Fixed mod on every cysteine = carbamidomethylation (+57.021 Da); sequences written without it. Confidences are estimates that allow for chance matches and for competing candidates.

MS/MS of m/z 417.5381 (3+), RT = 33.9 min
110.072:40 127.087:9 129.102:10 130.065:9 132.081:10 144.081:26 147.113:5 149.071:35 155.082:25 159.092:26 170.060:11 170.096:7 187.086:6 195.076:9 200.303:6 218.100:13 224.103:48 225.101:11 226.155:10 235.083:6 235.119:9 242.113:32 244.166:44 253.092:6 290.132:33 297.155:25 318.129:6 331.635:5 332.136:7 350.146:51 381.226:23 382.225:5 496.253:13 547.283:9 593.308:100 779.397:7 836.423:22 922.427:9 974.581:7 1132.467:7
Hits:
1. WMPGSVPN[+0.9840]HPK (99%)
Modified residues: deamidation on N8; Calculated monoisotopic mass: 1249.5914 Da; Explained intensity: 73%; Bonds covered: 8 of 10; Protein match: Beta-1,3-galactosyl-O-glycosyl-glycoprotein beta-1,6-N-acetylglucosaminyltransferase 3 (GCNT3, O95395); Taxon: Homo sapiens
Interpreted peaks:
110.072 40 H immonium
127.087 9 internal-PG-CO
129.102 10 y1-H2O
130.065 9 ?
132.081 10 ?
144.081 26 ?
147.113 5 y1
149.071 35 ?
155.082 25 internal-PG
159.092 26 W immonium
170.060 11 ?
170.096 7 ?
187.086 6 ?
195.076 9 ?
200.303 6 ?
218.100 13 ?
224.103 48 internal-PGS-H2O
225.101 11 ?
226.155 10 y2-H2O
235.083 6 ?
235.119 9 internal-HP
242.113 32 internal-PGS
244.166 44 y2
253.092 6 internal-N[+0.9840]H
290.132 33 a2
297.155 25 y5 2+
318.129 6 b2
331.635 5 ?
332.136 7 ?
350.146 51 internal-PN[+0.9840]H
381.226 23 y3
382.225 5 ?
496.253 13 y4
547.283 9 ?
593.308 100 y5
779.397 7 y7
836.423 22 y8
922.427 9 ?
974.581 7 ?
1132.467 7 ?

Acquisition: Source species: Homo sapiens. Protein cleavage by trypsin. Fragmentation was carried out by HCD.